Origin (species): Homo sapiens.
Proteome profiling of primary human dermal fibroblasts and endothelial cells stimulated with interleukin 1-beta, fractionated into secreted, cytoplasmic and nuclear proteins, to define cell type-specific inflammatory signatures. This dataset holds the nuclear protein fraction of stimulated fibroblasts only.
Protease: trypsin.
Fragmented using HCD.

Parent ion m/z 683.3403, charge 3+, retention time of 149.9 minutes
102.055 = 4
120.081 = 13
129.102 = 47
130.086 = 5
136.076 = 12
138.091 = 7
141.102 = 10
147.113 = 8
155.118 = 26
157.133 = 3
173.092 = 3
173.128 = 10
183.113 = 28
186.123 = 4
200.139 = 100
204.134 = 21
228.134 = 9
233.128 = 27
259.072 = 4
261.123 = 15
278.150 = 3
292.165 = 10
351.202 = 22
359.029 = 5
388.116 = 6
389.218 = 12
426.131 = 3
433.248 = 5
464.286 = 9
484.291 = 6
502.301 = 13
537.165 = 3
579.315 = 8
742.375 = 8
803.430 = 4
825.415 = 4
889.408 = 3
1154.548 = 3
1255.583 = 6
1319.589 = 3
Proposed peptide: NLPYKITAEEM(+15.99)YDIFGK
Match confidence: confident
PTMs: oxidation on M11
Elemental formula: C94H142N20O29S
Calculated mass: 2046.9972 Da
Precursor mass error: +0.9 ppm
Matched intensity: 75%
Backbone bonds with an ion: 9 of 16
Source protein: Splicing factor 3B subunit 6 (SF3B6, Q9Y3B4)
Species: Homo sapiens
Observed mass: 2046.999 Da
Ion assignments: 147.11 [y1], 204.13 [y2], 351.20 [y3], 464.29 [y4], 579.32 [y5], 742.38 [y6], 889.41 [y7], 1319.59 [y11], 228.13 [b2], 129.10 [y1-H2O], 130.09 [y1-NH3], 186.12 [y2-H2O], 825.42 [y7-CH4SO], 1255.58 [y11-CH4SO], 200.14 [a2], 173.09 [internal TA], 233.13 [internal PY-CO], 261.12 [internal PY], 292.17 [internal YK], 389.22 [internal PYK], 426.13 [internal M(+15.99)YD], 502.30 [internal LPYK], 102.06 [imm. E], 120.08 [imm. F], 136.08 [imm. Y]